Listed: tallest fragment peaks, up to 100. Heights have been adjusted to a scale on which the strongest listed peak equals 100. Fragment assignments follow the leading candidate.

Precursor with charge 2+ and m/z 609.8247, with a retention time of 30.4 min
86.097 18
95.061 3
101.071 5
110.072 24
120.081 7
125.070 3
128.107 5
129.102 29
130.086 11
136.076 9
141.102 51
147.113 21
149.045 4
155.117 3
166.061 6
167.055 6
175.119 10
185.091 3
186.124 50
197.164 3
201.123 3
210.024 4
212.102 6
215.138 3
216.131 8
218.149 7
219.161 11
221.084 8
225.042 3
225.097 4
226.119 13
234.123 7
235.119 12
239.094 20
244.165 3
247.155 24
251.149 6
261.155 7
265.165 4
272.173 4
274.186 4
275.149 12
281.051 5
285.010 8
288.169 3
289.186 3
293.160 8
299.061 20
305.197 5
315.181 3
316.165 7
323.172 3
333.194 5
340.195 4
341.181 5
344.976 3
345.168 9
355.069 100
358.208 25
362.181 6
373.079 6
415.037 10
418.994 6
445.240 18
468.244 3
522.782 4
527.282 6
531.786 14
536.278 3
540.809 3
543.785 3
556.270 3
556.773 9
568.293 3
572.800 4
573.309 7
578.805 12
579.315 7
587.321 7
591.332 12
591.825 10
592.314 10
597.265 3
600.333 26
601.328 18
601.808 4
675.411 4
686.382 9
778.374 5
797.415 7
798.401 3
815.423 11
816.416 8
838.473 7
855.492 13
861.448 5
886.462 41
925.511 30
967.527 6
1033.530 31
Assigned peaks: 147.113 is y1 +K | 261.155 is y2 +N | 358.208 is y3 +P | 445.240 is y4 +S | 686.382 is y6 +LQ | 815.423 is y7 +E | 886.462 is y8 +A | 1033.530 is y9 +F | 186.124 is b1 +(+57.02)-K | 333.194 is b2 +F | 861.448 is b7 | 129.102 is y1-H2O | 130.086 is y1-NH3 | 340.195 is y3-H2O | 341.181 is y3-NH3 | 556.270 is y5-NH3 | 797.415 is y7-H2O | 798.401 is y7-NH3 | 315.181 is b2-H2O | 316.165 is b2-NH3 | 305.197 is a2 | 86.097 is imm(L/I) | 101.071 is imm(Q) | 120.081 is imm(F)
Candidate sequences:
1. (+57.02)-KFAELQSPNK: leaning
2. K(+57.02)FAELQSPNK: doubtful
Taxon: Mus musculus; Measured neutral mass: 1217.635 Da

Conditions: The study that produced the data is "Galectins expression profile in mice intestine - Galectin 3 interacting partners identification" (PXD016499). The sample is from Mus musculus. Sample details: strain: C57BL/6; material: jejunum enterocytes. The sample was digested using trypsin. The technique used to fragment the peptides was HCD.